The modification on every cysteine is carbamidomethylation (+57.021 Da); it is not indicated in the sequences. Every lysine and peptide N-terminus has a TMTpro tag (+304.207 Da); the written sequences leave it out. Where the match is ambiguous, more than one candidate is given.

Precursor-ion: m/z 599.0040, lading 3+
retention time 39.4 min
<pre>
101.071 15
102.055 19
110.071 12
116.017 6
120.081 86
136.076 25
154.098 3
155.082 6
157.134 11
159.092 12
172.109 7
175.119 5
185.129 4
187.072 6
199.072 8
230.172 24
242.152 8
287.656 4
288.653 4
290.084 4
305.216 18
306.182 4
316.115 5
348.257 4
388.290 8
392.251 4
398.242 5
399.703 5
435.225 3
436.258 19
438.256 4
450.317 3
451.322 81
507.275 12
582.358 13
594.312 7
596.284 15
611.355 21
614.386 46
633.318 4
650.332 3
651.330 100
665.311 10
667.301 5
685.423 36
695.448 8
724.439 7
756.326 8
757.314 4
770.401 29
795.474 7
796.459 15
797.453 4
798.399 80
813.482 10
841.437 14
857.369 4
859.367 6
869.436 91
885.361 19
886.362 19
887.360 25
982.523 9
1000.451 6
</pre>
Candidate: SDSGFAIQAYK
Probability correct: 99%
PTMs: only the fixed ones
Formula: C69[13C]14H129N15[15N]4O24
Explained intensity: 67%
Residues the ladder does not order: none
Ion assignments:
451.322 y1
614.386 y2
685.423 y3
813.482 y4
392.251 b1
507.275 b2
594.312 b3
651.330 b4
798.399 b5
869.436 b6
982.523 b7
795.474 y4-H2O
796.459 y4-NH3
633.318 b4-H2O
770.401 a5
841.437 a6
157.134 internal AI-CO
185.129 internal AI
242.152 internal IQ
101.071 imm Q
120.081 imm F
136.076 imm Y
305.216 cleaved tag

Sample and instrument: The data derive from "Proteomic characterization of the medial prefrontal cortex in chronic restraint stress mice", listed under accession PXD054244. The analysed material came from Mus musculus. enzyme=trypsin. These spectra were measured on Orbitrap Fusion Lumos.